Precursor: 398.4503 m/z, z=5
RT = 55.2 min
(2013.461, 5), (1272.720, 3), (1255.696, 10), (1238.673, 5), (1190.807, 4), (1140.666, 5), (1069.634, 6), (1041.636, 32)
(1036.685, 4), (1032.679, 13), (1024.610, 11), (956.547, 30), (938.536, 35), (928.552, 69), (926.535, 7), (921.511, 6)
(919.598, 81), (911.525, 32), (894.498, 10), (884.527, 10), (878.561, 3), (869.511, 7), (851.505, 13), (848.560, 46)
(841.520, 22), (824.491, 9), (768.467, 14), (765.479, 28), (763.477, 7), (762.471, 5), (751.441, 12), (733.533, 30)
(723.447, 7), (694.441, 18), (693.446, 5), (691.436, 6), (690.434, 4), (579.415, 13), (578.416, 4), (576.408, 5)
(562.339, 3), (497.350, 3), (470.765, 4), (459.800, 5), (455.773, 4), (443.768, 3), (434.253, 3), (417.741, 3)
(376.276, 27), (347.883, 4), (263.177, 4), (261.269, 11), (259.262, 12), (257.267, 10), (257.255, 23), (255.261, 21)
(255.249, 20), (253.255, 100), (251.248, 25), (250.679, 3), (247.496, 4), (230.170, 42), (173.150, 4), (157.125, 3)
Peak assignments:
376.28,y1 +K(+229.16)
733.53,y2 +K(+229.16)
848.56,y3 +D
919.60,y4 +A
1032.68,y5 +L
768.47,b4
869.51,b5 +T
956.55,b6 +S
1069.63,b7 +L
1140.67,b8 +A
1255.70,b9 +D
263.18,b2-17^2
751.44,b4-17
851.51,b5-18
938.54,b6-18
1238.67,b9-17
841.52,a5
928.55,a6
1041.64,a7
230.17,tag ion
Leading candidate: (+229.16)-RRPETSLADK(+229.16)K(+229.16)
ID confidence: 0.99
Lower-ranked matches: -
Monoisotopic mass: 1987.2147 Da
Precursor error: +0.2 ppm
Matched intensity: 51%
Cleavages seen: 7 of 10
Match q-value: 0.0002
Neutral mass: 1987.215 Da

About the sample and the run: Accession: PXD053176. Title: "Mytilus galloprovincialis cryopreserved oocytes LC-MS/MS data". This sample is of Mytilus galloprovincialis origin. Conditions of this sample: material: oocytes; multiplexed conditions: seawater control, DMSO 1.5 M, ethylene glycol 1.5 M, each cryoprotectant with flash freezing or monitored slow freezing; fraction: 6. Enzyme: trypsin. Data acquired on LTQ Orbitrap Elite.